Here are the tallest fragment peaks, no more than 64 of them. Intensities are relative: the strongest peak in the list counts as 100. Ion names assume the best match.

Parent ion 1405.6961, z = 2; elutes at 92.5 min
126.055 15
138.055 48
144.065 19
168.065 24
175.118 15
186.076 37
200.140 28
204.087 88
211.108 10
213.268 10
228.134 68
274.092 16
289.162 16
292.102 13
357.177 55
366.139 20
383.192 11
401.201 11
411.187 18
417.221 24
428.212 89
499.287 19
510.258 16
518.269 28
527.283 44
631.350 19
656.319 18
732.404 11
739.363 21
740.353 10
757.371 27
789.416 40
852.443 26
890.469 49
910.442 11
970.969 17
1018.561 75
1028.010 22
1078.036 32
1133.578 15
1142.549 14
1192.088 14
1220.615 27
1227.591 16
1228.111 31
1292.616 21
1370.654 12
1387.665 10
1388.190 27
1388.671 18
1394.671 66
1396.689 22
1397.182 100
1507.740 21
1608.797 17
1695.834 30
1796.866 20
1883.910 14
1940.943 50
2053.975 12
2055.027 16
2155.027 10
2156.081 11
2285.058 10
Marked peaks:
prec-NH3++: 1397.182
b4: 428.212
y9: 1018.561
b2: 228.134
y12: 1394.671
b3: 357.177
y18: 1940.943
y8: 890.469
b5: 527.283
y7: 789.416
y20++: 1078.036
y15: 1695.834
a2: 200.140
y4: 518.269
y11: 1220.615
b7: 757.371
b8-H2O: 852.443
y3: 417.221
prec-H2O++: 1396.689
b7-H2O: 739.363
y13: 1507.740
y16: 1796.866
y5: 631.350
a5: 499.287
b4-NH3: 411.187
b6: 656.319
y14: 1608.797
y18++: 970.969
y2: 289.162
b5-NH3: 510.258
y23++: 1227.591
y10: 1133.578
y1: 175.118
y22++: 1192.088
y21++: 1142.549
y17: 1883.910
internal-AVET: 401.201
b9-NH3: 910.442
y6: 732.404
b2-NH3: 211.108
y20: 2155.027
b7-NH3: 740.353
Sequence: NLEAVETLGSTSTIC(pam)SDKTGTLTQNR
Confidence: 90%
Not ruled out: none
Modified residues: propionamide on C15
Formula: C114H196N34O46S
Calculated monoisotopic mass: 2809.3764 Da
Matched intensity: 72%
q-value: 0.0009
Measured neutral mass: 2809.378 Da

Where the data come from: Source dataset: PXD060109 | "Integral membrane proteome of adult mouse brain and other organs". The biological source of the sample is Mus musculus. Experimental condition: genotype: wild type; material: intestine; extract: integral membrane fraction (carbonate-extracted); time: adult. Peptides were generated by digestion with trypsin.